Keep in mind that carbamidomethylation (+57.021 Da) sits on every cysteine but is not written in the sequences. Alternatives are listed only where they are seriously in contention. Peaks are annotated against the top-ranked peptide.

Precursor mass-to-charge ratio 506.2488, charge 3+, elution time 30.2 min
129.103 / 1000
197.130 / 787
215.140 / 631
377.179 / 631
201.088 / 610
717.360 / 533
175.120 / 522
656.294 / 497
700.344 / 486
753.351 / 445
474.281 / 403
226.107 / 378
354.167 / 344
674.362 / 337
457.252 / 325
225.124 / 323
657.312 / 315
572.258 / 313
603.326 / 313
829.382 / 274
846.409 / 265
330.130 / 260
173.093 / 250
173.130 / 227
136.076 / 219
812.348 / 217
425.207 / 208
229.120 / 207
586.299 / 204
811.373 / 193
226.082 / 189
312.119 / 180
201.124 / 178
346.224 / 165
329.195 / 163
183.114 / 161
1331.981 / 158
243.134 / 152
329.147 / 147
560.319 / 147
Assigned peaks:
  175.120 y1 +R
  346.224 y2 +K(carb)
  474.281 y3 +Q
  603.326 y4 +E
  717.360 y5 +N
  846.409 y6 +E
  243.134 b2 +EL
  572.258 b5 +EAE
  329.195 y2-NH3
  457.252 y3-NH3
  586.299 y4-NH3
  700.344 y5-NH3
  829.382 y6-NH3
  225.124 b2-H2O
  354.167 b3-H2O
  425.207 b4-H2O
  215.140 a2
  173.093 internal-EA-CO
  201.088 internal-EA
  201.124 internal-EV-CO
  229.120 internal-EV
  312.119 internal-EAE-H2O
  330.130 internal-EAE
Rank 1: ELEAEVENEQK(carb)R [strong, 90%]
Modifications: carbamylation on K11
Theoretical neutral mass: 1515.7165 Da
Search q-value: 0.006
Measured neutral mass: 1515.725 Da
Order taken from the database: E1-L2, E3-E5

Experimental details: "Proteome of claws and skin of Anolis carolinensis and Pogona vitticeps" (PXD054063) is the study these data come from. The study's record names Anolis carolinensis and Pogona vitticeps. Recorded for this sample: material: back skin. The peptides result from digestion with trypsin. Instrument: Orbitrap Exploris 480; fragmentation: HCD.